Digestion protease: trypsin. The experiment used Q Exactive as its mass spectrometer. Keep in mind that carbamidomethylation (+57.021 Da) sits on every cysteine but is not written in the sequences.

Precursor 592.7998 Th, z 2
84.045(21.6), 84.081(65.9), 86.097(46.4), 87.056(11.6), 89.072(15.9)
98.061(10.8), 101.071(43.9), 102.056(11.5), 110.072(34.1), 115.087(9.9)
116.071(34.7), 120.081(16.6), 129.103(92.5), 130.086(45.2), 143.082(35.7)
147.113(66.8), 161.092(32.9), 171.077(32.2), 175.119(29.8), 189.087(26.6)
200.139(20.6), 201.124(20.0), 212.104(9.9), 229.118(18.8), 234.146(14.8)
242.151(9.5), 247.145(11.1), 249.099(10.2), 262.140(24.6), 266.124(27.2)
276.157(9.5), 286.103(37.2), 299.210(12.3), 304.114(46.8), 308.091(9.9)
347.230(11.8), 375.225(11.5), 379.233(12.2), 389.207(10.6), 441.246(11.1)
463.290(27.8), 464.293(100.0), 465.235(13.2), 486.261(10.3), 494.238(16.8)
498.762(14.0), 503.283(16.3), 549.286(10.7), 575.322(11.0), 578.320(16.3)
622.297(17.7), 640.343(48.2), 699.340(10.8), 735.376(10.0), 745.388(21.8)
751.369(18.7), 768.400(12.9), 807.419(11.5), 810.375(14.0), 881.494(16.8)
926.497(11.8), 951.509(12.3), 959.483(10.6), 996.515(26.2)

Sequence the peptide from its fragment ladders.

Precursor m/z 592.7998, charge 2+, neutral mass 1183.585 Da.

Reading from the C-terminal end, the y series starts at water plus a proton (19.018):
y1 147.113: +128.095 = K
y2 262.140: +115.027 = D
y3 375.225: +113.085 = L/I
y4 503.283: +128.058 = Q
y5 640.343: +137.060 = H
y6 768.400: +128.057 = Q
y7 881.494: +113.094 = L/I
y8 996.515: +115.021 = D
From: last y ion; to: whole peptide (MH+); difference: 188.08 = possibly G + M, or S + T (order not shown)

For the b series, read from the N-terminus and start from a proton (1.007):
b2 189.087: +188.080 = possibly G + M, or S + T (order not shown)
b3 304.114: +115.027 = D
b? 810.375: +506.261 = an open gap
Step from the final b ion to the whole peptide (MH+ - H2O): 356.21 = an open gap

That gives [gap 188.080]DLQHQLDK; these steps do not settle the rest. Each L may be isoleucine.

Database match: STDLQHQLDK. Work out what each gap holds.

ST accounts for the 188.080 gap (calc. 188.080).
The peptide's calculated mass is 1183.583 Da.

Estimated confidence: almost certain
Explained peaks:
147.113: y1
262.140: y2
375.225: y3
503.283: y4
640.343: y5
768.400: y6
881.494: y7
441.246: y7 2+
996.515: y8
498.762: y8 2+
549.286: y9 2+
189.087: b2
304.114: b3
810.375: b7
129.103: y1-H2O
130.086: y1-NH3
486.261: y4-NH3
751.369: y6-NH3
171.077: b2-H2O
286.103: b3-H2O
161.092: a2
201.124: int(DL-CO)
229.118: int(DL)
242.151: int(LQ)
266.124: int(QH)
494.238: int(DLQH)
84.045: Imm-Q-NH3
84.081: Imm-K-NH3
86.097: Imm-L/I
101.071: Imm-Q
110.072: Imm-H